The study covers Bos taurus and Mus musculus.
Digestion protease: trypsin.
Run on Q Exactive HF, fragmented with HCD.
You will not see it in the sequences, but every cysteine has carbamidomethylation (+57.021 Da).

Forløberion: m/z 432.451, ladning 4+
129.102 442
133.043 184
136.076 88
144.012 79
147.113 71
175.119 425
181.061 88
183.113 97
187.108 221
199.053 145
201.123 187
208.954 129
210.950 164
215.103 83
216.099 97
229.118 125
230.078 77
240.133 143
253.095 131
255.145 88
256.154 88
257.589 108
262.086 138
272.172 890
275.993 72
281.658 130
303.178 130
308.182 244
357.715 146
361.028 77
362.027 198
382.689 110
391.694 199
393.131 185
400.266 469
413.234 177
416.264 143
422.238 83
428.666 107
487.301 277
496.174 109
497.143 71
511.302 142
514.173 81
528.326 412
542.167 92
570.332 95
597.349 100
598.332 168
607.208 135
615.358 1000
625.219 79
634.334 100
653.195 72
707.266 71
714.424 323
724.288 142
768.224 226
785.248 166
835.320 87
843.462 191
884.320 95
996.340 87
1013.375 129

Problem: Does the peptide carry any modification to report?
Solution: No, none.

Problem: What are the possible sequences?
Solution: CEDHQDVEVSQKPR (0.99)

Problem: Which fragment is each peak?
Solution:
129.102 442 none
133.043 184 a1
136.076 88 none
144.012 79 none
147.113 71 none
175.119 425 y1
181.061 88 none
183.113 97 none
187.108 221 int VS
199.053 145 none
201.123 187 int VE-28
208.954 129 none
210.950 164 none
215.103 83 int DV
216.099 97 int SQ
229.118 125 int VE
230.078 77 none
240.133 143 none
253.095 131 int DH
255.145 88 y2-17
256.154 88 y4-17(2+)
257.589 108 none
262.086 138 a2
272.172 890 y2
275.993 72 none
281.658 130 none
303.178 130 none
308.182 244 y5(2+)
357.715 146 y6(2+)
361.028 77 none
362.027 198 none
382.689 110 none
391.694 199 none
393.131 185 b6(2+)
400.266 469 y3
413.234 177 y7-18(2+)
416.264 143 none
422.238 83 y7(2+)
428.666 107 none
487.301 277 none
496.174 109 none
497.143 71 none
511.302 142 y4-17
514.173 81 a4
528.326 412 y4
542.167 92 b4
570.332 95 none
597.349 100 y5-18
598.332 168 y5-17
607.208 135 none
615.358 1000 y5
625.219 79 none
634.334 100 none
653.195 72 b5-17
707.266 71 none
714.424 323 y6
724.288 142 none
768.224 226 b6-17
785.248 166 b6
835.320 87 none
843.462 191 y7
884.320 95 b7
996.340 87 b8-17
1013.375 129 b8